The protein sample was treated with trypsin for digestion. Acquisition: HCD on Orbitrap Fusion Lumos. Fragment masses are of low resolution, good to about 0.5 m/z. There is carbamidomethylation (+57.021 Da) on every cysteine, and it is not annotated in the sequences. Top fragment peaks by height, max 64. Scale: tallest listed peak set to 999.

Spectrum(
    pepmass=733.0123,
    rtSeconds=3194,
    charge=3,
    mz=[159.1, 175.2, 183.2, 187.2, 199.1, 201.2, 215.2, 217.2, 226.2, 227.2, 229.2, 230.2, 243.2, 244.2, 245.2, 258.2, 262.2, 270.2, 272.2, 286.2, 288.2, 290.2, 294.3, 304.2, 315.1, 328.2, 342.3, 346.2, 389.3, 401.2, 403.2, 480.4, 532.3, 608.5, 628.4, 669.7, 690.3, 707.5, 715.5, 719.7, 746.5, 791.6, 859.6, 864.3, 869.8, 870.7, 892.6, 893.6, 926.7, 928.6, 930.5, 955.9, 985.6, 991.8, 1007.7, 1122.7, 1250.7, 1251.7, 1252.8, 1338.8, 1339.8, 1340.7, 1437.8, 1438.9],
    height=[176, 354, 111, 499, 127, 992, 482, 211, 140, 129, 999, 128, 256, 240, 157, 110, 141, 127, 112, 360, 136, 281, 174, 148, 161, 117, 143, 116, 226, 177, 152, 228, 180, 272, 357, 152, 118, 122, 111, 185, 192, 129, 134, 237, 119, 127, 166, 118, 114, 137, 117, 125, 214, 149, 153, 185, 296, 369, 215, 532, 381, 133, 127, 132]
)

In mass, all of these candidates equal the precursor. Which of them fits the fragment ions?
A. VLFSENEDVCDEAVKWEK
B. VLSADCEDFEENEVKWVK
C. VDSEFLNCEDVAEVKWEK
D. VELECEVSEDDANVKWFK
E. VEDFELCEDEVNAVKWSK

D
Matching b and y ions: 2 for A, 0 for B, 2 for C, 18 for D and 2 for E.

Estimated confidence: almost certain
Peak identities: y2 (294.3) | y3 (480.4) | y4 (608.5) | y5 (707.5) | y7 (892.6) | y8 (1007.7) | y9 (1122.7) | y10 (1251.7) | y11 (1338.8) | y12 (1437.8) | y12++ (719.7) | y14++ (864.3) | y15++ (928.6) | b2 (229.2) | b3 (342.3) | a2 (201.2) | b15++ or b7 (859.6) | imm. W (159.1) | y7 13C (893.6) | y10 13C (1252.8) | y11 13C (1339.8) | y12 13C (1438.9)